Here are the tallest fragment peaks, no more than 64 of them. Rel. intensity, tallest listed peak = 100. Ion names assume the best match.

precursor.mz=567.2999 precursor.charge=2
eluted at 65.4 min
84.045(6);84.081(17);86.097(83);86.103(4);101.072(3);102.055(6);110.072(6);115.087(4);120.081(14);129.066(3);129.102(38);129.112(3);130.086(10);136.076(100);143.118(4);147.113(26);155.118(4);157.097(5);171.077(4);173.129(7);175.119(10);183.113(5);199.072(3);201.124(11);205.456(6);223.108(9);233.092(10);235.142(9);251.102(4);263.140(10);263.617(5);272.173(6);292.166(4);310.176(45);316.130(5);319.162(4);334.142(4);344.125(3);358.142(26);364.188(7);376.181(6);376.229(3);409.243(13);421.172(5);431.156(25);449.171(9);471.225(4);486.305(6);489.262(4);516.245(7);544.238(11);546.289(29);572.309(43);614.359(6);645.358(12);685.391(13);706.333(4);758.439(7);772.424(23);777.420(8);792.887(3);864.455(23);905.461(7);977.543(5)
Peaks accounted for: 84.05: imm(E-H2O) | 84.08: imm(K-NH3) | 86.10: imm(L/I) | 102.06: a(1) | 129.10: y(1)-H2O | 130.09: y(1)-NH3 | 147.11: y(1) | 201.12: a(2) | 319.16: y(2) | 358.14: b(3)-H2O | 376.18: y(3) | 471.23: b(4)-H2O | 489.26: y(4) | 546.29: y(5) | 645.36: y(6) | 758.44: y(7) | 905.46: y(8)
Suggested sequence: EVM[+15.9949]LVGIGD[+57.0215]K [90%]
Modifications: oxidation on M3 and carbamidomethylation on D9
Error: +4.8 ppm
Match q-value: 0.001
Protein match: ATP synthase F(1) complex subunit gamma, mitochondrial (ATP5F1C, P36542)
Position in protein: 127-136
Precursor neutral mass: 1132.585 Da
Order not shown by the fragments: E1-V2

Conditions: Taxonomy: Homo sapiens. Whole-cell lysates of DIPG cells immunoprecipitated with anti-Flag affinity gel, eluates run on SDS-PAGE, Coomassie-stained bands excised, in-gel digested and analysed by LC-MS/MS on a Q Exactive HF; database search against human UniProt at 1% FDR. Proteolysis: trypsin. MS/MS on Q Exactive HF, fragmentation by HCD.